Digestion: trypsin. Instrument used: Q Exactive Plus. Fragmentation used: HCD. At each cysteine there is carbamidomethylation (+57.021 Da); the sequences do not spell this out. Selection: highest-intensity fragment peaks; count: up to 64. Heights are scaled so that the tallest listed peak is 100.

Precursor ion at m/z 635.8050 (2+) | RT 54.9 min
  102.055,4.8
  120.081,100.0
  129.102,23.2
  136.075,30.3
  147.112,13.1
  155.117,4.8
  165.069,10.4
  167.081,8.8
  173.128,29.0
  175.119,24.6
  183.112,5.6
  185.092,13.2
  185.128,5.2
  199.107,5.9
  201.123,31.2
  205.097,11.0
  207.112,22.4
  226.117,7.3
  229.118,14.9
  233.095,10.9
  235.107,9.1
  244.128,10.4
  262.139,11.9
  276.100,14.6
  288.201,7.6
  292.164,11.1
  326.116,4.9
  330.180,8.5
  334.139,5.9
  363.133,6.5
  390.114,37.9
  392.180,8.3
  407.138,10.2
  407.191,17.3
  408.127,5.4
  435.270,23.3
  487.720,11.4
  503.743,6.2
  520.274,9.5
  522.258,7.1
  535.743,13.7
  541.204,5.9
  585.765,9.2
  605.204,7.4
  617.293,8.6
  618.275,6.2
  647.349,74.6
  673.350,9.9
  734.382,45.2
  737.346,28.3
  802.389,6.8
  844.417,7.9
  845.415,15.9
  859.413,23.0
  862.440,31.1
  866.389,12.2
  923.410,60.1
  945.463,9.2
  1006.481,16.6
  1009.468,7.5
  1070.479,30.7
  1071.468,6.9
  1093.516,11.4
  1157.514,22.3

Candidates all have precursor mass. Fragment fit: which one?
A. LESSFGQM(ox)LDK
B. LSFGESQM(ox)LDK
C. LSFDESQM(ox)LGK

The answer is B.

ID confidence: 99%
Annotated peaks:
  102.06 Imm-E
  120.08 Imm-F
  129.10 y1-H2O
  147.11 y1
  173.13 a2
  183.11 b2-H2O
  201.12 b2
  244.13 y2-H2O
  262.14 y2
  330.18 b3-H2O
  334.14 int. FGE
  363.13 int. SQM(ox)
  503.74 y9-CH4SO^2+
  522.26 y4
  535.74 y9^2+
  673.35 y6-CH4SO
  737.35 y6
  802.39 y7-CH4SO
  859.41 y8-CH4SO
  866.39 y7
  923.41 y8
  945.46 b9-CH4SO
  1006.48 y9-CH4SO
  1009.47 b9
  1070.48 y9
  1093.52 y10-CH4SO
  1157.51 y10